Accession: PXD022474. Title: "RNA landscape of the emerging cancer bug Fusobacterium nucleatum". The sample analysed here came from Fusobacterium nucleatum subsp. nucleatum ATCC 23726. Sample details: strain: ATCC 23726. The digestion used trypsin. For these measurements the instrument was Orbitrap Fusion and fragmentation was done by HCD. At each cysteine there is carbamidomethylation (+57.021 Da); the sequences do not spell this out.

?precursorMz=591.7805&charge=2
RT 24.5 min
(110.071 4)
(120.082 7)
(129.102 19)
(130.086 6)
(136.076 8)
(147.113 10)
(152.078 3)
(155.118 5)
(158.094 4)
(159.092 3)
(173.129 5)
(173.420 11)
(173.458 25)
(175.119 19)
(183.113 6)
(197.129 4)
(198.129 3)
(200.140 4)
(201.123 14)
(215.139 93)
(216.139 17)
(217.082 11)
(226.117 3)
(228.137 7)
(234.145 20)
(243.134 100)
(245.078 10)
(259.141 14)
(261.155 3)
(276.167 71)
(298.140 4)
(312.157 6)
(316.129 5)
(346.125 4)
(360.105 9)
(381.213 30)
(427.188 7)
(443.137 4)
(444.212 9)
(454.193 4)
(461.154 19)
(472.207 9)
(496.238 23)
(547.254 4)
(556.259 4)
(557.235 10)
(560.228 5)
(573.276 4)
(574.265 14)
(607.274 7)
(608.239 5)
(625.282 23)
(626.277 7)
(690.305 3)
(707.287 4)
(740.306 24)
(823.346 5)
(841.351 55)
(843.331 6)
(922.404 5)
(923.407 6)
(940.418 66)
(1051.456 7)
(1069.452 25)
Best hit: IEVTDEDFSK, 99%
Calculated monoisotopic mass: 1181.5452 Da
Mass error: +1.1 ppm
Bond coverage: 9 of 9
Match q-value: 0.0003
From protein: Tyrosine--tRNA ligase (tyrS, Q8RH57)
Species: Fusobacterium nucleatum
Measured neutral mass: 1181.546 Da
Peak annotations: 120.082 -> Imm-F, 129.102 -> y1-H2O, 130.086 -> y1-NH3, 147.113 -> y1, 173.129 -> VT-CO internal, 183.113 -> VT-H2O internal, 201.123 -> VT internal, 215.139 -> a2, 217.082 -> TD internal, 234.145 -> y2, 243.134 -> b2, 245.078 -> DE internal, 346.125 -> TDE internal, 360.105 -> DED internal, 381.213 -> y3, 461.154 -> TDED internal, 496.238 -> y4, 607.274 -> y5-H2O, 625.282 -> y5, 740.306 -> y6, 823.346 -> y7-H2O, 841.351 -> y7, 922.404 -> y8-H2O, 923.407 -> y8-NH3, 940.418 -> y8, 1051.456 -> y9-H2O, 1069.452 -> y9